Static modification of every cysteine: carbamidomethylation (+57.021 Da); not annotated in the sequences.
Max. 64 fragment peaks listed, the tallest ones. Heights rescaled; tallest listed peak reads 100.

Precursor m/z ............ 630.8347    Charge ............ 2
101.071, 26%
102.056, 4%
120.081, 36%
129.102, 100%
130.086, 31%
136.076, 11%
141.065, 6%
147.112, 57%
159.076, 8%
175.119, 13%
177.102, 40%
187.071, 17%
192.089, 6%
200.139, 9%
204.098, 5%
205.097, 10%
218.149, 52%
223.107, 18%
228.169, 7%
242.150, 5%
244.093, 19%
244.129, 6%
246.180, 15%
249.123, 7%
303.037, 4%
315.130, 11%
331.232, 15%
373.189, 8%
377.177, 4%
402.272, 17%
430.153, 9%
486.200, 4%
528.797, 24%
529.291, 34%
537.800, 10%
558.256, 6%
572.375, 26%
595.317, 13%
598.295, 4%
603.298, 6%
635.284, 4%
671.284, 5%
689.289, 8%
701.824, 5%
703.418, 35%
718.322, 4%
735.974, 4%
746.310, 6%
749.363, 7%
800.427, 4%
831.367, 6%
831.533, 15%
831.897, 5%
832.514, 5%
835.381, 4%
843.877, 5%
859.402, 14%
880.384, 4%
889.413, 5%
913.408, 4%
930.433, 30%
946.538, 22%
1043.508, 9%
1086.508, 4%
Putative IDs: {"ADQDKMGIALAK": "99%"}
Modified residues: none; Chemical formula: C53H93N15O18S; Precursor mass error: +0.4 ppm; Explained intensity: 69%; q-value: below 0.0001; Protein match: Elongation factor G (fusA, A0ABN3ZF15); Position in protein: 417-428; Organism: Bacillus atrophaeus; Residues whose order the peaks leave open: none
Peak labels: imm. Q = 101.071; y1-H2O+ = 129.102; y1-NH3+ = 130.086; y1+ = 147.112; a2+ = 159.076; b2+ = 187.071; y2-H2O+ = 200.139; y2+ = 218.149; internal GIA = 242.150; internal DQ = 244.093; internal DK = 244.129; b3+ = 315.130; y3+ = 331.232; internal MGIA = 373.189; y4+ = 402.272; b4+ = 430.153; y10-H2O++ = 528.797; y10-NH3++ = 529.291; y10++ = 537.800; b5+ = 558.256; y6+ = 572.375; y11++ = 595.317; b6-H2O+ = 671.284; b6+ = 689.289; y7+ = 703.418; b7+ = 746.310; b8+ = 859.402; b9-NH3+ = 913.408; b9+ = 930.433; y9+ = 946.538; b10+ = 1043.508

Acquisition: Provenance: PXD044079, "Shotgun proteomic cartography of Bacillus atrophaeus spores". This one is from Bacillus atrophaeus ATCC 9372. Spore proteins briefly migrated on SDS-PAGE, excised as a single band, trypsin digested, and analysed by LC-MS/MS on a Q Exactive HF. Sample details: strain: ATCC 9372; material: spores; extract: SDS-PAGE single band, trypsin digest. Enzymatic digestion was performed using trypsin. The instrument used was Q Exactive HF.